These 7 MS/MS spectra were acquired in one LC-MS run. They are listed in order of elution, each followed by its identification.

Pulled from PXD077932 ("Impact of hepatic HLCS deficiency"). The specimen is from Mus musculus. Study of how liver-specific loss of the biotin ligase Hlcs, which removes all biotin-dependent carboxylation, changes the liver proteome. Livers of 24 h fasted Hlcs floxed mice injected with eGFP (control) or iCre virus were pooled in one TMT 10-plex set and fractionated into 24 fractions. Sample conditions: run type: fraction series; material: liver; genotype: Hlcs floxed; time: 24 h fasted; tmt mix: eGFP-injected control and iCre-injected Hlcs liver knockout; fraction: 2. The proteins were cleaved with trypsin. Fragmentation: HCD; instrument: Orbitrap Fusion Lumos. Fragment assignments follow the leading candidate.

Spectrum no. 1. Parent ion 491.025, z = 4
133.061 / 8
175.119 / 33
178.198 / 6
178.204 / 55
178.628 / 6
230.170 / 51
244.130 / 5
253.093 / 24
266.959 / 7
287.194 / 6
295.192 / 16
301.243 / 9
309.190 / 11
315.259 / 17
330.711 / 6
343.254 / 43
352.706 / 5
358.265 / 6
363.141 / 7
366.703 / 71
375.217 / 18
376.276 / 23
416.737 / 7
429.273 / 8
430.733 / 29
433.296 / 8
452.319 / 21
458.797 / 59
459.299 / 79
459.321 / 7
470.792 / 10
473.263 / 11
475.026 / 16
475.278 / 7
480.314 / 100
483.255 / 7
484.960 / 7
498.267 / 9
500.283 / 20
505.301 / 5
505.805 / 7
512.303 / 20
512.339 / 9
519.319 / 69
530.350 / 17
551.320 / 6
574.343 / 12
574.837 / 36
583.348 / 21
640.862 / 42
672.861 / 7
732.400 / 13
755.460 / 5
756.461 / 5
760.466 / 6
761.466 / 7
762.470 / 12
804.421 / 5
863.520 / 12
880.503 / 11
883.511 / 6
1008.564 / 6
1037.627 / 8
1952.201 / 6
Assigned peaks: 175.119 [y1 +R] | 500.283 [y4 +PLD] | 429.273 [y5++ +K(+229.16)] | 551.320 [y7++ +PM(+15.99)] | 672.861 [y9++ +DQ] | 343.254 [b1 +(+229.16)-I] | 480.314 [b2 +H] | 309.190 [b3++ +H] | 732.400 [b4 +D] | 366.703 [b4++] | 430.733 [b5++ +Q] | 483.255 [y4-NH3] | 1037.627 [y7-CH4SO] | 519.319 [y7-CH4SO++] | 640.862 [y9-CH4SO++] | 315.259 [a1] | 452.319 [a2] | 475.026 [prec-CH4SO++++] | 230.170 [cleaved tag] | 475.278 [prec-CH4SO++++ isotope]
Plausible peptides:
  (+229.16)-IHHDQPM(+15.99)K(+229.16)PLDR - 99%
Modifications: a TMT 6/10/11-plex tag on the N-terminus, oxidation on M7 and a TMT 6/10/11-plex tag on K8 | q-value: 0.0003 | Precursor neutral mass: 1960.071 Da

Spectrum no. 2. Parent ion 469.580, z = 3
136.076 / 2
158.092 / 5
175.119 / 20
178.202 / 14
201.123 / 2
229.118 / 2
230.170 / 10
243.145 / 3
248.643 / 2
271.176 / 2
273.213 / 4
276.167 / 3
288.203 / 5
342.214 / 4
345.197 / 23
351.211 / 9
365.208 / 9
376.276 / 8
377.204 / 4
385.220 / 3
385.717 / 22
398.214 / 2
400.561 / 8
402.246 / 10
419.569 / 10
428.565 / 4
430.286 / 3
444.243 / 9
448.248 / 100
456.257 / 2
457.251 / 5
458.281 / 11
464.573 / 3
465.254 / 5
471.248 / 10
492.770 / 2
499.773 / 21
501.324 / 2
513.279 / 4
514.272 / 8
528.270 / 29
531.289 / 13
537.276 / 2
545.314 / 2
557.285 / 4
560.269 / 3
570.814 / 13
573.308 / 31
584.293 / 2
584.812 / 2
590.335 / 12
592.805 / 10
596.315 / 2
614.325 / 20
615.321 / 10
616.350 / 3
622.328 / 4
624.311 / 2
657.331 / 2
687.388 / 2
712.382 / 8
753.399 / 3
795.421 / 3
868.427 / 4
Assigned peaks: 175.119 [y1 +R] | 288.203 [y2 +I] | 402.246 [y3 +N] | 531.289 [y4 +E] | 345.197 [b1 +(+229.16)-D] | 458.281 [b2 +L] | 573.308 [b3 +D] | 365.208 [b4++ +R] | 560.269 [b7++ +M(+15.99)EN] | 158.092 [y1-NH3] | 271.176 [y2-NH3] | 385.220 [y3-NH3] | 513.279 [y4-H2O] | 614.325 [y5-CH4SO] | 712.382 [b4-NH3] | 430.286 [a2] | 545.314 [a3] | 448.248 [prec-CH4SO+++] | 230.170 [cleaved tag]
Plausible peptides:
  (+229.16)-DLDRM(+15.99)ENIR - 99%
Modifications: a TMT 6/10/11-plex tag on the N-terminus and oxidation on M5 | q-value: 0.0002 | Precursor neutral mass: 1405.718 Da

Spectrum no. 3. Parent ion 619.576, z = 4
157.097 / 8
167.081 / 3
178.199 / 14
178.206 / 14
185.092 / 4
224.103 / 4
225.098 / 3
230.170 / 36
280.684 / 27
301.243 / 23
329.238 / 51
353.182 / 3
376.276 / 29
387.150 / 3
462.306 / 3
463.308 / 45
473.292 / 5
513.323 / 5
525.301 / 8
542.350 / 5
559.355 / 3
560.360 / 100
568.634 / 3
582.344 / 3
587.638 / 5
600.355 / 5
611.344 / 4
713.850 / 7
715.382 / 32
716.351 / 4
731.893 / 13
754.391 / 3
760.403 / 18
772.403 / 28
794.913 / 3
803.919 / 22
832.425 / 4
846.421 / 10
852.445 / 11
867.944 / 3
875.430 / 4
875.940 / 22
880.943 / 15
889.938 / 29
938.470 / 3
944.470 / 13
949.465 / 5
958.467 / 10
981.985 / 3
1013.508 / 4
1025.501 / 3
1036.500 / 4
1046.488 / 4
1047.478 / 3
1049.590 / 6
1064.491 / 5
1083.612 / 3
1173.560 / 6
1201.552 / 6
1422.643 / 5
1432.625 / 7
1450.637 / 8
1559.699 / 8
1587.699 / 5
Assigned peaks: 376.276 [y1 +K(+229.16)] | 463.308 [y2 +S] | 560.360 [y3 +P] | 280.684 [y3++] | 1049.590 [y8] | 525.301 [y8++] | 731.893 [y11++ +PC(+57.02)R] | 760.403 [y12++ +G] | 803.919 [y13++ +S] | 852.445 [y14++ +P] | 568.634 [y14+++] | 587.638 [y15+++ +G] | 938.470 [y16++ +D] | 981.985 [y17++ +S] | 1025.501 [y18++ +S] | 716.351 [y19+++ +P] | 329.238 [b1 +(+229.16)-V] | 513.323 [b3 +PS] | 600.355 [b4 +S] | 715.382 [b5 +D] | 772.403 [b6 +G] | 1013.508 [b9 +PSG] | 713.850 [b12++ +PC(+57.02)R] | 846.421 [b15++ +PPA] | 889.938 [b16++ +S] | 958.467 [b17++ +H] | 542.350 [y3-H2O] | 794.913 [y13-H2O++] | 582.344 [b4-H2O] | 754.391 [b6-H2O] | 949.465 [b17-H2O++] | 301.243 [a1] | 157.097 [internal-PS-CO] | 167.081 [internal-PS-H2O] | 185.092 [internal-PS] | 225.098 [internal-SH] | 353.182 [internal-PPAS] | 387.150 [internal-PSSD] | 230.170 [cleaved tag]
Plausible peptides:
  (+229.16)-VPSSDGPSGPC(+57.02)RPPASHPSK(+229.16) - 99%
Modifications: a TMT 6/10/11-plex tag on the N-terminus, carbamidomethylation on C11 and a TMT 6/10/11-plex tag on K20 | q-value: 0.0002 | Precursor neutral mass: 2474.275 Da

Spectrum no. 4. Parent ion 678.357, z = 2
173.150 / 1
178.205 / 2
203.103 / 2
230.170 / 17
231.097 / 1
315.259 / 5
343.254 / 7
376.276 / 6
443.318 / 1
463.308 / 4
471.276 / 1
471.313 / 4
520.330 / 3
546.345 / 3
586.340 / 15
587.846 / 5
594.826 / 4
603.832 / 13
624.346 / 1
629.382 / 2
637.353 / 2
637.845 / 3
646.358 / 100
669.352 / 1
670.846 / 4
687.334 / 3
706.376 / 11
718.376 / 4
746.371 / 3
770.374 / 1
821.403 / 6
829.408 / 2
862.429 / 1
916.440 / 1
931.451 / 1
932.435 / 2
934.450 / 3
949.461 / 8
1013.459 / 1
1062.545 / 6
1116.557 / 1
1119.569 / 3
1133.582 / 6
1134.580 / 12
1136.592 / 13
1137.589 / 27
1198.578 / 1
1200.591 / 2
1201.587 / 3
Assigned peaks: 376.276 [y1 +K(+229.16)] | 463.308 [y2 +S] | 770.374 [y4 +C(+57.02)M(+15.99)] | 1013.459 [y6 +QD] | 343.254 [b1 +(+229.16)-L] | 471.313 [b2 +Q] | 586.340 [b3 +D] | 746.371 [b4 +C(+57.02)] | 546.345 [y3-CH4SO] | 706.376 [y4-CH4SO] | 821.403 [y5-CH4SO] | 949.461 [y6-CH4SO] | 829.408 [b5-CH4SO] | 916.440 [b6-CH4SO] | 315.259 [a1] | 443.318 [a2] | 718.376 [a4] | 646.358 [prec-CH4SO++] | 669.352 [prec-H2O++] | 230.170 [cleaved tag]
Plausible peptides:
  (+229.16)-LQDC(+57.02)M(+15.99)SK(+229.16) - 90%
Modifications: a TMT 6/10/11-plex tag on the N-terminus, carbamidomethylation on C4, oxidation on M5 and a TMT 6/10/11-plex tag on K7 | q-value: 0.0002 | Precursor neutral mass: 1354.699 Da

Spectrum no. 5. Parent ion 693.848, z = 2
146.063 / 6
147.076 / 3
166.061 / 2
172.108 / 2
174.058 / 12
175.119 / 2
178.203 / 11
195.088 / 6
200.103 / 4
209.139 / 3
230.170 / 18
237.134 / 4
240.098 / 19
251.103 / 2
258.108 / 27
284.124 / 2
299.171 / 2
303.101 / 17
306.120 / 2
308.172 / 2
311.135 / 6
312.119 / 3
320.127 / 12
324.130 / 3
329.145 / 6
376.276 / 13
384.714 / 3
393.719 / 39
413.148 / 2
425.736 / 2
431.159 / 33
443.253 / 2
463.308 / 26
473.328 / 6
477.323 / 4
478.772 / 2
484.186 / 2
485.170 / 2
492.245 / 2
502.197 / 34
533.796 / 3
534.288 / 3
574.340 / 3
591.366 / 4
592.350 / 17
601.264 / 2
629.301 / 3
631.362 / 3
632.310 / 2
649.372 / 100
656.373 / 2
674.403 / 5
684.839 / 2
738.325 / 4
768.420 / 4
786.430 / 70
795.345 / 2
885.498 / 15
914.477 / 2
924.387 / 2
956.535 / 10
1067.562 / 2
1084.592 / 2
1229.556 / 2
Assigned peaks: 376.276 [y1 +K(+229.16)] | 463.308 [y2 +S] | 592.350 [y3 +E] | 649.372 [y4 +G] | 786.430 [y5 +H] | 393.719 [y5++] | 885.498 [y6 +V] | 443.253 [y6++] | 956.535 [y7 +A] | 478.772 [y7++] | 1084.592 [y8 +Q] | 174.058 [b1 +(+42.01)-M] | 303.101 [b2 +E] | 431.159 [b3 +Q] | 502.197 [b4 +A] | 601.264 [b5 +V] | 738.325 [b6 +H] | 795.345 [b7 +G] | 924.387 [b8 +E] | 574.340 [y3-H2O] | 631.362 [y4-H2O] | 768.420 [y5-H2O] | 384.714 [y5-H2O++] | 1067.562 [y8-NH3] | 533.796 [y8-H2O++] | 534.288 [y8-NH3++] | 413.148 [b3-H2O] | 484.186 [b4-H2O] | 485.170 [b4-NH3] | 146.063 [a1] | 684.839 [prec-H2O++] | 172.108 [internal-QA-CO] | 195.088 [internal-HG] | 200.103 [internal-QA] | 209.139 [internal-VH-CO] | 237.134 [internal-VH] | 240.098 [internal-EQ-H2O] | 258.108 [internal-EQ] | 299.171 [internal-QAV] | 306.120 [internal-HGE-H2O] | 308.172 [internal-AVH] | 311.135 [internal-EQA-H2O] | 324.130 [internal-HGE] | 329.145 [internal-EQA] | 230.170 [cleaved tag]
Plausible peptides:
  (+42.01)-MEQAVHGESK(+229.16) - 99%
Modifications: acetylation on the N-terminus and a TMT 6/10/11-plex tag on K10 | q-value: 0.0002 | Precursor neutral mass: 1385.681 Da

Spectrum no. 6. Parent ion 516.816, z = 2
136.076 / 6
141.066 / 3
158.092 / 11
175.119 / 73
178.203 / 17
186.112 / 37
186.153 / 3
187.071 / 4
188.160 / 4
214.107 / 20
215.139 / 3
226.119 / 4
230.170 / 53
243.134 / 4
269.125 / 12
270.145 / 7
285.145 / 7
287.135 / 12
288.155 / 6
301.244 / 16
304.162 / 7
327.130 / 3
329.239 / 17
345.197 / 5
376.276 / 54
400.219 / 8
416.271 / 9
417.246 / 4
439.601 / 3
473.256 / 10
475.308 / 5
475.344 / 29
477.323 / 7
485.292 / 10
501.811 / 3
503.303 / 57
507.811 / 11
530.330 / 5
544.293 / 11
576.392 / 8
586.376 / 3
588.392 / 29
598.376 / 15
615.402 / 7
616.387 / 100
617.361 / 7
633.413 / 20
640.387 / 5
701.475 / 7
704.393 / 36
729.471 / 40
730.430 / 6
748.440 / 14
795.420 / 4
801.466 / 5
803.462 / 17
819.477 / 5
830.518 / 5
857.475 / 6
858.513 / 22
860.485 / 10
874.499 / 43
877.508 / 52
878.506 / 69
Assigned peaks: 175.119 [y1 +R] | 304.162 [y2 +E] | 417.246 [y3 +I] | 530.330 [y4 +L] | 617.361 [y5 +S] | 704.393 [y6 +S] | 329.239 [b1 +(+229.16)-V] | 416.271 [b2 +S] | 503.303 [b3 +S] | 616.387 [b4 +L] | 729.471 [b5 +I] | 858.513 [b6 +E] | 158.092 [y1-NH3] | 287.135 [y2-NH3] | 400.219 [y3-NH3] | 485.292 [b3-H2O] | 598.376 [b4-H2O] | 301.244 [a1] | 475.308 [a3] | 588.392 [a4] | 701.475 [a5] | 830.518 [a6] | 507.811 [prec-H2O++] | 215.139 [internal-IE-CO] | 243.134 [internal-IE] | 270.145 [internal-SSL-H2O] | 288.155 [internal-SSL] | 230.170 [cleaved tag]
Plausible peptides:
  (+229.16)-VSSLIER - 99%
Modifications: a TMT 6/10/11-plex tag on the N-terminus | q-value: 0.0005 | Precursor neutral mass: 1031.617 Da

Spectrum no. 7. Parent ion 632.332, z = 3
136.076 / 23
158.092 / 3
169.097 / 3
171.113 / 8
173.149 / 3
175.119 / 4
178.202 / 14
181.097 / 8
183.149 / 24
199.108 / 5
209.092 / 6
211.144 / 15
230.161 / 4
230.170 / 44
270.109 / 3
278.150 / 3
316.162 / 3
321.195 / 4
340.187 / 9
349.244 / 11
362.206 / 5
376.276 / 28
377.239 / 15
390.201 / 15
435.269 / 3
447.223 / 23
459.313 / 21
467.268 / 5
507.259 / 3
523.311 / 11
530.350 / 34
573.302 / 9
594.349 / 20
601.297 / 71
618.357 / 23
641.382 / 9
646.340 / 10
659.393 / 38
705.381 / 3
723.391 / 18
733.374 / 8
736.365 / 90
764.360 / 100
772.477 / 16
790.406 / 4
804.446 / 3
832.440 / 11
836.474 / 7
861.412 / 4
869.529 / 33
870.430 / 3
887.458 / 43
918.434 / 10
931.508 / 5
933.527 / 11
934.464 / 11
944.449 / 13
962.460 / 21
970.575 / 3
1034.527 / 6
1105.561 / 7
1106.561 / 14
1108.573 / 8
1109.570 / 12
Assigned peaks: 376.276 [y1 +K(+229.16)] | 523.311 [y2 +M(+15.99)] | 594.349 [y3 +A] | 723.391 [y4 +E] | 836.474 [y5 +L] | 933.527 [y6 +P] | 467.268 [y6++] | 390.201 [b1 +(+229.16)-C(+57.02)] | 447.223 [b2 +G] | 601.297 [b4 +PG] | 764.360 [b5 +Y] | 861.412 [b6 +P] | 962.460 [b7 +T] | 459.313 [y2-CH4SO] | 530.350 [y3-CH4SO] | 659.393 [y4-CH4SO] | 705.381 [y4-H2O] | 772.477 [y5-CH4SO] | 869.529 [y6-CH4SO] | 435.269 [y6-CH4SO++] | 970.575 [y7-CH4SO] | 944.449 [b7-H2O] | 573.302 [a4] | 736.365 [a5] | 934.464 [a7] | 340.187 [internal-PLE] | 136.076 [Y immonium] | 230.170 [cleaved tag]
Plausible peptides:
  (+229.16)-C(+57.02)GPGYPTPLEAM(+15.99)K(+229.16) - 99%
Modifications: a TMT 6/10/11-plex tag on the N-terminus, carbamidomethylation on C1, oxidation on M12 and a TMT 6/10/11-plex tag on K13 | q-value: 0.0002 | Precursor neutral mass: 1893.974 Da